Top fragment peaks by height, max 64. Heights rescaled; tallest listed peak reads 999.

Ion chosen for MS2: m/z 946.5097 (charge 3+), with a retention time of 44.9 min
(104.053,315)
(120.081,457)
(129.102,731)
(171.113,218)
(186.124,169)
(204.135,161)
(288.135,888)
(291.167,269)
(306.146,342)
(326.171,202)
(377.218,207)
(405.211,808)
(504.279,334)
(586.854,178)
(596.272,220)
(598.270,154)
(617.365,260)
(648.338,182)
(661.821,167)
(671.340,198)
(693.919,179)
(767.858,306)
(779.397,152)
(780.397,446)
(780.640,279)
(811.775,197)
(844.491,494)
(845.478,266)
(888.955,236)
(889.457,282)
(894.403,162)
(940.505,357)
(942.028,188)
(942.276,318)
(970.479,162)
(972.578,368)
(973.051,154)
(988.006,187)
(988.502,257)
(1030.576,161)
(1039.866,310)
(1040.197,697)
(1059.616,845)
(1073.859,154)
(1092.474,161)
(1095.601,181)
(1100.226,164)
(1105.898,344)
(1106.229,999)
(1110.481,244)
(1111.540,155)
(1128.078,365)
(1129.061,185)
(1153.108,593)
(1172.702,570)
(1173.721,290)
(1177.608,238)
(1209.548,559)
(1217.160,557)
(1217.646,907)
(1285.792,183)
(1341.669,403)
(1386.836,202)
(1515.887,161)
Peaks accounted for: 204.135 -> y2 +GK, 291.167 -> y3 +S, 504.279 -> y5 +VN, 617.365 -> y6 +L, 844.491 -> y8 +NL, 972.578 -> y9 +K, 1059.616 -> y10 +S, 1172.702 -> y11 +I, 586.854 -> y11(2+), 1285.792 -> y12 +L, 1386.836 -> y13 +T, 693.919 -> y13(2+), 1515.887 -> y14 +E, 1095.601 -> y20(2+), 1153.108 -> y21(2+) +D, 306.146 -> b3 +GTF, 405.211 -> b4 +V, 648.338 -> b6 +KD, 894.403 -> b8 +MD, 1110.481 -> b10 +ES, 1209.548 -> b11 +V, 661.821 -> b12(2+) +I, 1217.160 -> b22(2+), 129.102 -> y1-H2O, 186.124 -> y2-H2O, 288.135 -> b3-H2O, 1092.474 -> b10-H2O, 596.272 -> b11-H2O(2+), 767.858 -> b14-H2O(2+), 988.502 -> b18-H2O(2+), 377.218 -> a4, 940.505 -> prec-H2O(3+), 104.053 -> imm M, 120.081 -> imm F
Candidate sequences: {"GTFVKDMDESVIETLISKNLLVNSGK": "50%", "GTFVKDMDESVIETLLSKNLLVNSGK": "50%"}
The I/L forms fit the peaks equally well.
Measured neutral mass: 2836.507 Da

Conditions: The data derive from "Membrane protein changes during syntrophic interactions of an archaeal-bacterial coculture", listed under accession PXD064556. The study's record names Nitratidesulfovibrio vulgaris str. Hildenborough and Methanococcus maripaludis S2. Experimental condition: treatment: monoculture; material: whole cells; medium: CCMA medium, anaerobic, 37 °C; time: stationary phase. The protease here was trypsin. Instrument = Orbitrap Exploris 480; fragmentation = HCD.